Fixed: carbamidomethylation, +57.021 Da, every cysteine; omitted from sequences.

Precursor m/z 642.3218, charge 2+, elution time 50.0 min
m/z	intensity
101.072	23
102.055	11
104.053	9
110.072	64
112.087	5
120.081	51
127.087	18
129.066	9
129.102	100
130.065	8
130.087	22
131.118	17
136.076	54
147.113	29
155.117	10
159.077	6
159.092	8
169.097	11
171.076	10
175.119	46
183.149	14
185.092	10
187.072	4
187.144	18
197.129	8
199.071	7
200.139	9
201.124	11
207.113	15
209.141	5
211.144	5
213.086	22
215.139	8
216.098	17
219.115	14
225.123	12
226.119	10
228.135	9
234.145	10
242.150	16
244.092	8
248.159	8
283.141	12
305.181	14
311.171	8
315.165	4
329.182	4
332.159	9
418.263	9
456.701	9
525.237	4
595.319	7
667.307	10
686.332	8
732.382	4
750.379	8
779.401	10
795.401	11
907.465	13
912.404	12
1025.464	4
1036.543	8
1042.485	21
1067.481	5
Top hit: IQSMENYLASK 99%
PTMs: none
Mass error: +4.9 ppm
Share of listed intensity explained: 37%
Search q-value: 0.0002
Measured neutral mass: 1282.629 Da
Ions assigned: 101.072 immonium Q, 102.055 immonium E, 104.053 immonium M, 129.102 y1-H2O+, 130.087 y1-NH3+, 136.076 immonium Y, 147.113 y1+, 225.123 b2-NH3+, 234.145 y2+, 242.150 b2+, 305.181 y3+, 311.171 b3-H2O+, 329.182 b3+, 418.263 y4+, 1025.464 y9-NH3+, 1042.485 y9+

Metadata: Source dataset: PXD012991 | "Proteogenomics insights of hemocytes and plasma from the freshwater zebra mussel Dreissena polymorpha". The material is from Dreissena polymorpha. Proteolytic enzyme: trypsin. Instrument | Q Exactive.